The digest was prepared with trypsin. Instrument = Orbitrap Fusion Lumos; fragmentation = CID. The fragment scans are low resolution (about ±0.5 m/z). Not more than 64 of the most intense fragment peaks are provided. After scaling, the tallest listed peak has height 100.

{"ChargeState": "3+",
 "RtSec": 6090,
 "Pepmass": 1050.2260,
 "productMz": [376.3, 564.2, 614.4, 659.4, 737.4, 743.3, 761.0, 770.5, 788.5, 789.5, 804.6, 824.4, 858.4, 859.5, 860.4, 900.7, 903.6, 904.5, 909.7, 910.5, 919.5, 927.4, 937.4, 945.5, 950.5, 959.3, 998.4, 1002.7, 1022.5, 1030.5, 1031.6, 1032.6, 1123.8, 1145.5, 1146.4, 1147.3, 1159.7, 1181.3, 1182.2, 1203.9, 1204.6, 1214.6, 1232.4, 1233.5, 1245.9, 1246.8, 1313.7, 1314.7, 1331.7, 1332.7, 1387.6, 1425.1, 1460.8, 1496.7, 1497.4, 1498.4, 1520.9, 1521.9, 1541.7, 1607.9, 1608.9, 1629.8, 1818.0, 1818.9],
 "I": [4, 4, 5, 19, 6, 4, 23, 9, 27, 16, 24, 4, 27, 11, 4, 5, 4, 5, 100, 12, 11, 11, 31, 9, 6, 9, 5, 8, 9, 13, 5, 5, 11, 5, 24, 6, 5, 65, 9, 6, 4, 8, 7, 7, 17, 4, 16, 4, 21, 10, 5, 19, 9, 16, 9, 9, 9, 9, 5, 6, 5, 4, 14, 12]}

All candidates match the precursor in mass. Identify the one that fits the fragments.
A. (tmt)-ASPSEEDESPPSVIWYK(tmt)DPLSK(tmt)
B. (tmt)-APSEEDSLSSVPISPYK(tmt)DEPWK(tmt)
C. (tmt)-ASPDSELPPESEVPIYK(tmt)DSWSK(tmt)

(tmt)-APSEEDSLSSVPISPYK(tmt)DEPWK(tmt) (B). Match counts for b and y ions: 12 for A, 27 for B and 6 for C.

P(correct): 0.99
Ion assignments: {"y1": 376.3, "y3": 659.4, "y4": 788.5, "y5": 903.6, "y8": 1520.9, "y8(2+)": 761.0, "y9": 1607.9, "y9(2+)": 804.6, "y11": 1818.0, "y11(2+)": 909.7, "y12(2+)": 959.3, "y13(2+)": 1002.7, "y16(2+)": 1146.4, "y17(2+)": 1203.9, "y21(2+)": 1425.1, "b4": 614.4, "b5": 743.3, "b6": 858.4, "b7": 945.5, "b9": 1145.5, "b11": 1331.7, "b13": 1541.7, "b17(2+)": 1123.8, "b18(2+)": 1181.3, "b19(2+)": 1245.9, "y4-H2O": 770.5, "y11-H2O(2+)": 900.7, "b7-H2O": 927.4, "b10-H2O": 1214.6, "b11-H2O": 1313.7, "a8": 1030.5, "a10": 1204.6, "y4 M+1": 789.5, "b6 M+1": 859.5, "b11-H2O M+1": 1314.7, "y8 M+1": 1521.9, "y9 M+1": 1608.9, "y11 M+1": 1818.9}